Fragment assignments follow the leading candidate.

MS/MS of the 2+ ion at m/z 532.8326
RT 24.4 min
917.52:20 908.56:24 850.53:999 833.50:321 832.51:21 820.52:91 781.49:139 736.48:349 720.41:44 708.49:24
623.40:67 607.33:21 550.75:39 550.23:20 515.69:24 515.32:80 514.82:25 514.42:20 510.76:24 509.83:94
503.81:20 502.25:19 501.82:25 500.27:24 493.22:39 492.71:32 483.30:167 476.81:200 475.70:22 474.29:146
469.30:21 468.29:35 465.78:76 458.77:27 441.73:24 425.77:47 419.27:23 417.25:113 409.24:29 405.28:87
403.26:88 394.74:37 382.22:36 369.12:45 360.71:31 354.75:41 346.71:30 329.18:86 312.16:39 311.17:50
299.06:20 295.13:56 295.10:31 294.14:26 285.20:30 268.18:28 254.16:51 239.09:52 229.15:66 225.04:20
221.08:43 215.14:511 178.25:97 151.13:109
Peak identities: 215.14 y2 | 329.18 y3 | 908.56 y8 | 254.16 b2 | 382.22 b3 | 623.40 b5 | 736.48 b6 | 850.53 b7 | 425.77 b7++ | 474.29 b8++ | 311.17 y3-H2O | 312.16 y3-NH3 | 832.51 b7-H2O | 833.50 b7-NH3 | 417.25 b7-NH3++ | 465.78 b8-NH3++ | 708.49 a6
Sequence: RPQKLINPV
P(correct): 99%
Could also be: nothing close
Molecular formula: C48H85N15O12 | Calculated mass: 1063.6502 Da | Mass error: +0.4 ppm | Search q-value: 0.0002 | Protein's organism: Homo sapiens

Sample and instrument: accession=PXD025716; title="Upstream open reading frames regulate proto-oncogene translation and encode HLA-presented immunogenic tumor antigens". The sample originates from Homo sapiens. Experimental condition: material: CD34-enriched hematopoietic progenitor cells from mobilized blood; clinical group: benign (no hematological malignancy); extract: HLA class I peptides (W6/32 immunoaffinity); method: nano-LC-MS/MS, Orbitrap Fusion Lumos, CID, positive. Protease digestion: not performed. Fragmentation type: CID.